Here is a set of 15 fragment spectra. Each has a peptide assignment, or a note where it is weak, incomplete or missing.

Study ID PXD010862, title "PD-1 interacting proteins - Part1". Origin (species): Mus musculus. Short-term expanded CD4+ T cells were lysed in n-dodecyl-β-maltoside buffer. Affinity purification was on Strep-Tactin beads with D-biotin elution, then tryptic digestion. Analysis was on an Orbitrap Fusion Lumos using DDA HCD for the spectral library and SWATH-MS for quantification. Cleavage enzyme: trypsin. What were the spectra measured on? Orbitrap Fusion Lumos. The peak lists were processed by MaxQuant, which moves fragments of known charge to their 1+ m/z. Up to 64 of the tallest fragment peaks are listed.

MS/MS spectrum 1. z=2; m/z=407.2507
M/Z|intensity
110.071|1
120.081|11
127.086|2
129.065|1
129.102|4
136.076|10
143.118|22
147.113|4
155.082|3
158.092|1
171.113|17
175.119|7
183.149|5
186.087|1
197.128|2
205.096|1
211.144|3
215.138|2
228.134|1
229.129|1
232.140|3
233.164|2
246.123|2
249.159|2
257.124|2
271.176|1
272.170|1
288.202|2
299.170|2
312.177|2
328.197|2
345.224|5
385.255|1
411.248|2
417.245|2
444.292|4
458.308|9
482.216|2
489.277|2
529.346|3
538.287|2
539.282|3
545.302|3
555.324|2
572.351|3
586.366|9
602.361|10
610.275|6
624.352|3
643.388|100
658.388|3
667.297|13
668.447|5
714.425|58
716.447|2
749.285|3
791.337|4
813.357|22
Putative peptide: VAGGALLGR
Conf.: 99%
Bond coverage: 8 of 8
Fragment matches: internal AG 129.07, a2 143.12, y1-NH3 158.09, b2 171.11, y1 175.12, internal AGG 186.09, b3 228.13, y2 232.14, internal AGGA 257.12, internal GGAL 299.17, y3-NH3 328.20, y3 345.22, y4 458.31, y5 529.35, y6 586.37, y7 643.39, y8 714.43

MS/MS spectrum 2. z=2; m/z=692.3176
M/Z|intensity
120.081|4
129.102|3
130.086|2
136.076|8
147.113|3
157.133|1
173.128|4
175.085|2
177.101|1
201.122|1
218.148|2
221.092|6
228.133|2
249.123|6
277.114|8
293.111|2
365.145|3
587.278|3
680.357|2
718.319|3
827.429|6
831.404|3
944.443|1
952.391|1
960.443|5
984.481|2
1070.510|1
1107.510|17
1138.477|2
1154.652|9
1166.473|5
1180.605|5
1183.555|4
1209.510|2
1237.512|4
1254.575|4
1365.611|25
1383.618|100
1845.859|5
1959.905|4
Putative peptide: unassigned

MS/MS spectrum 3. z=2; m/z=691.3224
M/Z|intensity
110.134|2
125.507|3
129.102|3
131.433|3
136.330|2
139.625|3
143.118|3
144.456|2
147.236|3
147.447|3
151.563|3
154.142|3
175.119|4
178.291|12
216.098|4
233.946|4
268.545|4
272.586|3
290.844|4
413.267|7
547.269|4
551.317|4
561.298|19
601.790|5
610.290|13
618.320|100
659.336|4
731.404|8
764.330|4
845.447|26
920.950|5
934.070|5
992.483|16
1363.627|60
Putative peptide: SGSGTM(+15.99)NLGGSLT(+27.99)R
Conf.: 45%
Other possibilities: SGSGTM(+15.99)NLGGS(+27.99)LTR (confidence 45%)
The peaks do not settle the modification site.
Protein match: F-actin-capping protein subunit beta (Capzb, P47757) | Position in protein: 182-195
Fragment matches for the first candidate: y1 175.12, y10^2 547.27, y5 561.30, y12-H2O^2 610.29, y6 618.32, y7 731.40, b8 764.33, y8 845.45, y9 992.48

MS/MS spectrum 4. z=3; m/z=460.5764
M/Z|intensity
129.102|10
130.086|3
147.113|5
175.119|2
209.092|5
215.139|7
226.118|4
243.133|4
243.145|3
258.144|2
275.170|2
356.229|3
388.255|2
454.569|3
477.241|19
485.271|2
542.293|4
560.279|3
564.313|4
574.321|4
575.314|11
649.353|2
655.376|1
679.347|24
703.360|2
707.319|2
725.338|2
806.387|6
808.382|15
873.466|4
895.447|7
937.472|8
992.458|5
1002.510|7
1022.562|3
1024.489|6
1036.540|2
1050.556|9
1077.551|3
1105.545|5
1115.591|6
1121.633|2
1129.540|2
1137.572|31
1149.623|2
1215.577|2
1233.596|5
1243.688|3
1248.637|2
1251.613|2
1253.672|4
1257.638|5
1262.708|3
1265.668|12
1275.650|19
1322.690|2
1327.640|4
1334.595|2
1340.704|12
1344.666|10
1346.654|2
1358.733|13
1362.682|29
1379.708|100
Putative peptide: NKLEGLEDALQK with a sodium ion in place of a proton (+21.982 Da); the site is not settled
Conf.: 90%
Fragment matches: y1-H2O 129.10, y1-NH3 130.09, y1 147.11, b2-NH3 226.12, b2 243.15, y2-NH3 258.14, y2 275.17, b3 356.23, y3 388.26, precursor-H2O^3 454.57, b4 485.27, b5 542.29, y10-H2O^2 560.28, y5 574.32, b6 655.38, y6 725.34, y8 895.45, b9 992.46, y9 1024.49, a10 1077.55, b10 1105.55, y10 1137.57, b11 1233.60, y11-NH3 1248.64, y11 1265.67, precursor 1379.71

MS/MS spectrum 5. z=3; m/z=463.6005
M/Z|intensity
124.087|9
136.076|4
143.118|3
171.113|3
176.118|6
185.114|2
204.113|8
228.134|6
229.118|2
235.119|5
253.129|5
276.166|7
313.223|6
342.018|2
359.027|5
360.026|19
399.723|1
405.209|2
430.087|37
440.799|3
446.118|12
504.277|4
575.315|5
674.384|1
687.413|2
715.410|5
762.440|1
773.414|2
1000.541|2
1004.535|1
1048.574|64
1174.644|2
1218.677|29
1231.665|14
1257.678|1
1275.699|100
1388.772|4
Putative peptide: unidentified

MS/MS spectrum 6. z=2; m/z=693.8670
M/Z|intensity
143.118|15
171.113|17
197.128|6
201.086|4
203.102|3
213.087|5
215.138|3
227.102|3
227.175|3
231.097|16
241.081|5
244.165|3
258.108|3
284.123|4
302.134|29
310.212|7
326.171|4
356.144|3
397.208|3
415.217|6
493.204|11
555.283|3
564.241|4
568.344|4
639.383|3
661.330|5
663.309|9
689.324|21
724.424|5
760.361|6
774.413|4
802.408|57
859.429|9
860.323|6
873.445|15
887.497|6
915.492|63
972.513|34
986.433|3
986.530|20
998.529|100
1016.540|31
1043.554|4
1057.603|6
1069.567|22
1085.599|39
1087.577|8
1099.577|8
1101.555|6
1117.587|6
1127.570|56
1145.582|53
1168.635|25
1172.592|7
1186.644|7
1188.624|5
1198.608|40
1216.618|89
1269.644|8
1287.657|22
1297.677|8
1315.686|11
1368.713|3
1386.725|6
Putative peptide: ITEAVM(+15.99)Q(-17.03)KPKDK
Conf.: 30%
Fragment matches: b2-H2O 197.13, b2 215.14, b3-H2O 326.17, b4-H2O 397.21, b4 415.22, y7 873.45, y8 972.51, y9 1043.55, y10 1172.59, precursor 1386.73

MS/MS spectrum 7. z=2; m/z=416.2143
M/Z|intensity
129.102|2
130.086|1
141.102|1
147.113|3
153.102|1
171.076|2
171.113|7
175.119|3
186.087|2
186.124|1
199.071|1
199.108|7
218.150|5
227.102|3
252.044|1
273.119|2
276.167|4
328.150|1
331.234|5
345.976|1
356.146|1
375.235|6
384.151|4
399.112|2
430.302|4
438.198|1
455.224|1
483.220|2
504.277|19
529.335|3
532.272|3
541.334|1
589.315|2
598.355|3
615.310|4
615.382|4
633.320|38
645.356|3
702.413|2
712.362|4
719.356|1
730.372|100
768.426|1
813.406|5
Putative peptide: TPET(+27.99)SIR
Conf.: 75%
Fragment matches: a2 171.11, y1 175.12, b2 199.11, internal PE 227.10, b3 328.15, internal PET(+27.99) 356.15, y3 375.24, y4 504.28, y5-H2O 615.31, y5 633.32, y6-H2O 712.36, y6 730.37

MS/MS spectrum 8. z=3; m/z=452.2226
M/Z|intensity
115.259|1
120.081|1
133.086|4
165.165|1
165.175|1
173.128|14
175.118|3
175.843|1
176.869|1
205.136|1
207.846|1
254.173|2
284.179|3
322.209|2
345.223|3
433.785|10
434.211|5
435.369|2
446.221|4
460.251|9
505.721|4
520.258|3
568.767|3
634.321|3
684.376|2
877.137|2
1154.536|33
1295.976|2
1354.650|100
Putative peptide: SLDLDSIIDAVR with a calcium ion in place of two protons (+37.947 Da) (unlocalised)
Conf.: 90%
Protein match: Keratin, type II cytoskeletal 1b (Krt77, Q6IFZ6) | Position in protein: 331-342
Fragment matches: a2 173.13, y1 175.12, y3 345.22, precursor-H2O^3 446.22, y4 460.25, y9^2 520.26, y10-H2O^2 568.77, y11^2 634.32, y10 1154.54, precursor 1354.65

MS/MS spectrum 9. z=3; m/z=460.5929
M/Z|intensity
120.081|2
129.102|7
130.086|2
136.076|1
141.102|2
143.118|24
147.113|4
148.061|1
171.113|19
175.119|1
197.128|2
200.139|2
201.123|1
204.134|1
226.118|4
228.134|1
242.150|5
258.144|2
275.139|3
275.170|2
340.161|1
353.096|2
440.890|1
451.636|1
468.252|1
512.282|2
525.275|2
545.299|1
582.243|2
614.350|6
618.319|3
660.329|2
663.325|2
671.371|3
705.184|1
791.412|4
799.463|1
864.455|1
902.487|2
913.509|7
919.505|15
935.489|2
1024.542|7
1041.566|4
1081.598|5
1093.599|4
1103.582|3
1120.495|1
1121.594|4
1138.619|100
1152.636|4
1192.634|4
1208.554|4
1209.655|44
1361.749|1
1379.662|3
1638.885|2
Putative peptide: unknown

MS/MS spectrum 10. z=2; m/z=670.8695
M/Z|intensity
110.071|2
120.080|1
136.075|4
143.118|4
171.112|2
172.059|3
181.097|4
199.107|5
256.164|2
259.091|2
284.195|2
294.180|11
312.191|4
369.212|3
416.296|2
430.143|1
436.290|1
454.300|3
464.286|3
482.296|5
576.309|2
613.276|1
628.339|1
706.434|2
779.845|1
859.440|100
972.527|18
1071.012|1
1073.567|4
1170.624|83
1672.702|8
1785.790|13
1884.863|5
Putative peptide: GIPTLPWSGSGLR
Conf.: 90%
Bond coverage: 5 of 12 | Protein match: Acetyl-CoA carboxylase 1 (Acaca, Q5SWU9) | Position in protein: 253-265
Fragment matches: a2 143.12, b2 171.11, internal PT-H2O 181.10, internal PT 199.11, internal IPT-H2O 294.18, internal IPT 312.19, b4 369.21, a5 454.30, b5-H2O 464.29, b5 482.30, y6 576.31, y8 859.44, y9 972.53, y10 1073.57, y11 1170.62

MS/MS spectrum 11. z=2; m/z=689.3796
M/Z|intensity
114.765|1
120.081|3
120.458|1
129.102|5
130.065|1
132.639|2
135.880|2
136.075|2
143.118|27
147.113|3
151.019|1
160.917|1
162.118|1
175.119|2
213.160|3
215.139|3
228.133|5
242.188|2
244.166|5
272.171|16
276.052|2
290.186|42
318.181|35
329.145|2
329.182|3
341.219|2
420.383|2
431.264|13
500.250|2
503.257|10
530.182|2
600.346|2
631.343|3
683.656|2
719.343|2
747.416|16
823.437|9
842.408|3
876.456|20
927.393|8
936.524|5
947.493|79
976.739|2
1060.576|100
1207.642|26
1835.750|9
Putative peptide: (+57.02)-LFLAEFQSIPR
Conf.: 85%
Bond coverage: 8 of 10
Fragment matches: imm(F) 120.08, a1 143.12, y1 175.12, y2 272.17, a2 290.19, b2 318.18, internal QSI 329.18, b3 431.26, y5 600.35, b5 631.34, y6 747.42, y7 876.46, y8 947.49, y9 1060.58, y10 1207.64

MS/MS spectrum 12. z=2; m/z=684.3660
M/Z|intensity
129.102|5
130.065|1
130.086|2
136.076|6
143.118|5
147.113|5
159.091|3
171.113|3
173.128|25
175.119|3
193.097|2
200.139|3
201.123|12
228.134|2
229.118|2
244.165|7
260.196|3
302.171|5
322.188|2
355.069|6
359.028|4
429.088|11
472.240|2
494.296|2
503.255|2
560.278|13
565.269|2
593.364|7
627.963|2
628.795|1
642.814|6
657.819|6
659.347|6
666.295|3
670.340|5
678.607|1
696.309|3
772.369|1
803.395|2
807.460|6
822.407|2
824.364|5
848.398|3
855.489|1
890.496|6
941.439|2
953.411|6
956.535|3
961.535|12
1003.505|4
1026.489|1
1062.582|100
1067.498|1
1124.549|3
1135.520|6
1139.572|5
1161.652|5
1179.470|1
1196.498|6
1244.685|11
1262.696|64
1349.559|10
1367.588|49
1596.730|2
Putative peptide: no confident match

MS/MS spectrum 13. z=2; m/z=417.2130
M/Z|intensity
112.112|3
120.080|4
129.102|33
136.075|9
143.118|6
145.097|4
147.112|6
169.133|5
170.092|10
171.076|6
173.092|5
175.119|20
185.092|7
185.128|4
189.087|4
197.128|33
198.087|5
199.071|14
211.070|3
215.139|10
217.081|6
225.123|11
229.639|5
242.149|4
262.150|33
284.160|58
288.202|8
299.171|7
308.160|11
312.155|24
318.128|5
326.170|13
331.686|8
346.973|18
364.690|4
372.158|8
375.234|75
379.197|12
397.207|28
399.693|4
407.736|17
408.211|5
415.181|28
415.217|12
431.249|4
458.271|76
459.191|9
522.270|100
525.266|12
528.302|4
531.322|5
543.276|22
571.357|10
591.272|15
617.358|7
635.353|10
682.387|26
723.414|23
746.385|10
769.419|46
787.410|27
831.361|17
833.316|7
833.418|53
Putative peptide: DT(-18.01)LM(+15.99)ISR
Conf.: 50%
Other possibilities: D(-18.01)TLM(+15.99)ISR (confidence 40%)
The peaks do not settle the modification site.
Fragment matches for the first candidate: a2 171.08, y1 175.12, b2 199.07, y2 262.15, a3 284.16, b3 312.16, y3 375.23, precursor-H2O^2 408.21, y4-CH4SO 458.27, b4 459.19, y4 522.27, y5-CH4SO 571.36, y5 635.35, precursor 833.42

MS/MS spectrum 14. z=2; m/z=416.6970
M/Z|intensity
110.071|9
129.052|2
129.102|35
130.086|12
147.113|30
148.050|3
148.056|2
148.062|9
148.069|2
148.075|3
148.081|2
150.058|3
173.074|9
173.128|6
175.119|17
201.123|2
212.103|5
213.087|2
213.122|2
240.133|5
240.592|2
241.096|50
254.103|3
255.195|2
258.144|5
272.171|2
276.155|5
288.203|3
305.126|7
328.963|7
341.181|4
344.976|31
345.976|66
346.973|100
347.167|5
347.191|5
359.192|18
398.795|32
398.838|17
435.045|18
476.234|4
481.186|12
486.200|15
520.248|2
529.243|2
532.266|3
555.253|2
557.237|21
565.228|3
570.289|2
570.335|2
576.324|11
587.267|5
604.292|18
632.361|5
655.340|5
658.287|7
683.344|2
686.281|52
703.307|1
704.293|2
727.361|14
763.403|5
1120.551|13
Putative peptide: unassigned

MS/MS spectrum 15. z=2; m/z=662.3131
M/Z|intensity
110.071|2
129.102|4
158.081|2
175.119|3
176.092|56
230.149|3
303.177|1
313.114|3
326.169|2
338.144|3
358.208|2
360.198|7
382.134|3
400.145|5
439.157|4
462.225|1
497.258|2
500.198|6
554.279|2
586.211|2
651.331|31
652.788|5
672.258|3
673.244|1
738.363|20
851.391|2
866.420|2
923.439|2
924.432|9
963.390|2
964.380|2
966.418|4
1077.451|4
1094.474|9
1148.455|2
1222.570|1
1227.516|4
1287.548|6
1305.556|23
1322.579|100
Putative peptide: TKQDGEC(+57.02)GTLSK
Conf.: 85%
Bond coverage: 4 of 11 | Protein match: Filaggrin-2 (FLG2, Q5D862) | Position in protein: 19-30
Fragment matches: y1-H2O 129.10, b2 230.15, b3 358.21, y8 851.39, y9 966.42, y10-NH3 1077.45, y10 1094.47, y11 1222.57